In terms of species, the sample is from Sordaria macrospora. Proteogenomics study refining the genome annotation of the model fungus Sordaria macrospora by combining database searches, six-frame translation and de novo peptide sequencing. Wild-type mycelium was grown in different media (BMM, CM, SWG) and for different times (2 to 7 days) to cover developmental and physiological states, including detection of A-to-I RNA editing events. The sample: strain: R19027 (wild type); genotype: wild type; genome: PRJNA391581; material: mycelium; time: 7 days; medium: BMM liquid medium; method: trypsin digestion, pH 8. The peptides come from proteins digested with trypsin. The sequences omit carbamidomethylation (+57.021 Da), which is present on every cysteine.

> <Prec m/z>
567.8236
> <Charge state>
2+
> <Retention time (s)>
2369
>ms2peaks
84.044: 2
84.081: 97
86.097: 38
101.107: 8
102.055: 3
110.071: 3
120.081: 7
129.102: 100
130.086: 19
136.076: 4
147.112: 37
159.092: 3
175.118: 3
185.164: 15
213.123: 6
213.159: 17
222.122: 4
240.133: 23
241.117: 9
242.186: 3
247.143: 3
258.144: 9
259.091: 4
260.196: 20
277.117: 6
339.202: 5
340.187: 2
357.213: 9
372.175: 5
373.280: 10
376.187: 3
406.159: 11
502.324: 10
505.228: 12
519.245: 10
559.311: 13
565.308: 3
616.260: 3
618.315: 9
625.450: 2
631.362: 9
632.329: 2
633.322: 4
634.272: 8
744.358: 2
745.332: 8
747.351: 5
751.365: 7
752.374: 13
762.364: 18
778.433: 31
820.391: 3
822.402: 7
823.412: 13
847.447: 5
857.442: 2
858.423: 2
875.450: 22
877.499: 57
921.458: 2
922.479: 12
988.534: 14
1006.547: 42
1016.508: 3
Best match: KEVFEEILK
ID confidence: very strong
Share of listed intensity explained: 82% | Bonds covered: 8 of 8 | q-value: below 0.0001 | Organism: Sordaria macrospora | Order not shown by the fragments: none
What each peak is: 129.102 = y1-H2O | 84.081 = immonium K-NH3 | 877.499 = y7 | 1006.547 = y8 | 86.097 = immonium L/I | 147.112 = y1 | 778.433 = y6 | 240.133 = b2-H2O | 875.450 = b7 | 260.196 = y2 | 130.086 = y1-NH3 | 762.364 = b6 | 988.534 = b8 | 559.311 = parent-NH3++ | 505.228 = EVFE internal | 406.159 = FEE internal | 373.280 = y3 | 519.245 = FEEI internal | 502.324 = y4 | 241.117 = b2-NH3 | 258.144 = b2 | 357.213 = b3 | 631.362 = y5 | 101.107 = a1 | 745.332 = b6-NH3 | 120.081 = immonium F | 277.117 = FE internal | 339.202 = b3-H2O | 372.175 = EEI internal | 633.322 = b5 | 259.091 = EE internal | 242.186 = y2-H2O | 102.055 = immonium E | 376.187 = EVF internal | 247.143 = VF internal | 84.044 = immonium E-H2O | 340.187 = b3-NH3 | 858.423 = b7-NH3 | 744.358 = b6-H2O | 857.442 = b7-H2O